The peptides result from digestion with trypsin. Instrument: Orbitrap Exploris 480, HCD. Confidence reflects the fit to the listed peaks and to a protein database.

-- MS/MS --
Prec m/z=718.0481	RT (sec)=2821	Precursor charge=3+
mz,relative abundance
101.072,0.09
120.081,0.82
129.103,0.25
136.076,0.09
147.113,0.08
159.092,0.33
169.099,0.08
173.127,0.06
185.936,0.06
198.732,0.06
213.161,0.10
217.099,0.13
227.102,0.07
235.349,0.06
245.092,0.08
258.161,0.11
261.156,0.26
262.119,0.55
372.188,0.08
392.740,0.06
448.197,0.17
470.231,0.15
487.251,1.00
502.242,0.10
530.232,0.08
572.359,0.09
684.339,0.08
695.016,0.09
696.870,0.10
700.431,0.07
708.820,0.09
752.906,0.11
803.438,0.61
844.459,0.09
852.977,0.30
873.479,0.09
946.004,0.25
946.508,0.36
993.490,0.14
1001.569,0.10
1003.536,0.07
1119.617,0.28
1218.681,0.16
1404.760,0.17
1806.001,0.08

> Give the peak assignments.
147.11 (y1 +K) | 261.16 (y2 +N) | 487.25 (y4 +PE) | 993.49 (y8) | 752.91 (y12 2+) | 803.44 (y13 2+ +T) | 852.98 (y14 2+ +V) | 946.00 (y15 2+ +W) | 262.12 (b2 +FN) | 448.20 (b3 +W) | 946.51 (b15 2+) | 129.10 (y1-H2O) | 372.19 (y3-H2O) | 470.23 (y4-NH3) | 844.46 (y14-NH3 2+) | 245.09 (b2-NH3) | 530.23 (b4-NH3) | 227.10 (int. EP) | 120.08 (imm(F)) | 136.08 (imm(Y)) | 159.09 (imm(W))

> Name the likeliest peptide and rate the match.
#1 FNWVTLLREPYFVPENK: 0.99